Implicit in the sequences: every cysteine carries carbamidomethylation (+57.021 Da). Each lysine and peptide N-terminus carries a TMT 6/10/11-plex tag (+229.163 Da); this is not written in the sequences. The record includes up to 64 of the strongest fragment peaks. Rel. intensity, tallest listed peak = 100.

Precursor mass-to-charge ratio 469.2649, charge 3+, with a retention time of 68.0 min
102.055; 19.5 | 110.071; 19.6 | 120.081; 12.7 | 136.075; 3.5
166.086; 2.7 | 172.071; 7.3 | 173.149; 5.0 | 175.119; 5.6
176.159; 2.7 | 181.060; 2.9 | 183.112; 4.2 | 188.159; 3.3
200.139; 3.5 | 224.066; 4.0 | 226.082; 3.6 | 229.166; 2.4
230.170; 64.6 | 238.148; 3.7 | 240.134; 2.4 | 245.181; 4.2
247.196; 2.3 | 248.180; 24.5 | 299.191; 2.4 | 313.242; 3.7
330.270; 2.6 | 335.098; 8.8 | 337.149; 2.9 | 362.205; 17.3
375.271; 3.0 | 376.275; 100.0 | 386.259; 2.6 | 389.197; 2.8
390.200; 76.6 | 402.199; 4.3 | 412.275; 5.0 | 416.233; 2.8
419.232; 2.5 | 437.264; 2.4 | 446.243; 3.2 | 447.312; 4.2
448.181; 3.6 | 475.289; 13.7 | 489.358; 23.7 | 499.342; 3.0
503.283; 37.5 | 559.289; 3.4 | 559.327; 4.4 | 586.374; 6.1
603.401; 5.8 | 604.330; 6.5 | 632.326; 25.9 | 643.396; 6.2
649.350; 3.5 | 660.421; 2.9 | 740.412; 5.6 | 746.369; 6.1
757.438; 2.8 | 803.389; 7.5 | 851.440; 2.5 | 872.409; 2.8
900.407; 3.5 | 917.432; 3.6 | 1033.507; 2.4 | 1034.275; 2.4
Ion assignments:
376.275 → y(1) +K
489.358 → y(2) +L
245.181 → y(2)(2+)
603.401 → y(3) +N
660.421 → y(4) +G
390.200 → b(1) +C
503.283 → b(2) +L
632.326 → b(3) +E
746.369 → b(4) +N
803.389 → b(5) +G
917.432 → b(6) +N
586.374 → y(3)-NH3
643.396 → y(4)-NH3
757.438 → y(5)-NH3
900.407 → b(6)-NH3
362.205 → a(1)
475.289 → a(2)
604.330 → a(3)
172.071 → NG internal
102.055 → Imm-E
230.170 → tag ion
Proposed sequence: CLENGNLK (0.99)
Molecular formula: C54[13C]8H106N14[15N]2O18S
Monoisotopic mass: 1404.7801 Da
Precursor mass error: -5.1 ppm
Matched intensity: 69%
Cleavages seen: 7 of 7
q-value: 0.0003
From protein: Dehydrogenase/reductase SDR family member 7 (Dhrs7, Q9CXR1)

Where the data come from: Source species: Mus musculus. Sample details: material: primary lung fibroblasts; tmt channels: control, hypoosmotic, hyperosmotic, low temperature, high temperature (duplicates) mixed in one run. Protein cleavage by trypsin. The instrument in this experiment was Q Exactive; ions were fragmented by HCD.